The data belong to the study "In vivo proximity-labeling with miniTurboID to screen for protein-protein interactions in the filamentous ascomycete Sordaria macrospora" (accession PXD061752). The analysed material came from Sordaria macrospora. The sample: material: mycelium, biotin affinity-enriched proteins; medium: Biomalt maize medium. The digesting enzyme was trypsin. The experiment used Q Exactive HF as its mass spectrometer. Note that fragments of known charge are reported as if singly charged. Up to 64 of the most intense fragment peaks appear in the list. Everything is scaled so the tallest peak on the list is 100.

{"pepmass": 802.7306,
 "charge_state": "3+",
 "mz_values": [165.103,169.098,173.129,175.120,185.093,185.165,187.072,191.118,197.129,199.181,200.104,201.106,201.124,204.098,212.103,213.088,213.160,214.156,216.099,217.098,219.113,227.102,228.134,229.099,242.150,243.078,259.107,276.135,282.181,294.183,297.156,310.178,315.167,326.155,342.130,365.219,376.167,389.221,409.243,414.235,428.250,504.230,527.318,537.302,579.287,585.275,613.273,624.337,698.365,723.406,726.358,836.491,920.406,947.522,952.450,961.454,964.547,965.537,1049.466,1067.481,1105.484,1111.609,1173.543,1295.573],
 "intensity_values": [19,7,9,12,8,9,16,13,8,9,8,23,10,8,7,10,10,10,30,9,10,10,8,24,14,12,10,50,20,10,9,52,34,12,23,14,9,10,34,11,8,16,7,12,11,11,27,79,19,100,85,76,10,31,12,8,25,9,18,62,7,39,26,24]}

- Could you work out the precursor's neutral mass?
  Neutral mass = 3 × (m/z − 1.00728) = 2405.170 Da.

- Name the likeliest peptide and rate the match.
    FAQEHLPEDPMFQLVSQVYK, near certain

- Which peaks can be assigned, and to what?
  185.09 internal DP-28
185.17 internal LV-28
191.12 a2
200.10 internal AQ
201.11 b2-18
213.09 internal DP
213.16 internal LV
214.16 internal QL-28
216.10 internal SQ
219.11 b2
227.10 internal PE
228.13 internal QV
229.10 internal PM
242.15 internal QL
276.14 internal FQ
297.16 internal VSQ-18
310.18 y2
315.17 internal VSQ
342.13 internal PED
376.17 internal PMF
389.22 internal FQL
409.24 y3
414.24 internal VSQV
428.25 internal QLVS
504.23 internal PMFQ
537.30 y4
585.28 a5
613.27 b5
624.34 y5
698.37 a6
723.41 y6
726.36 b6
836.49 y7
947.52 y8-17
952.45 b8
964.55 y8
1049.47 b9-18
1067.48 b9
1111.61 y9
1295.57 b11

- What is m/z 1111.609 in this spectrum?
  m/z 1111.609 is identified as y9, representing the last 9 residues (FQLVSQVYK), charge 1+.

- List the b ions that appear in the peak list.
  b2, b5, b6, b8, b9 and b11.

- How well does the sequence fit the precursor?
  We calculate m/z 802.7315, so the error is -1.1 ppm.

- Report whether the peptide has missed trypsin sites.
  The peptide contains none.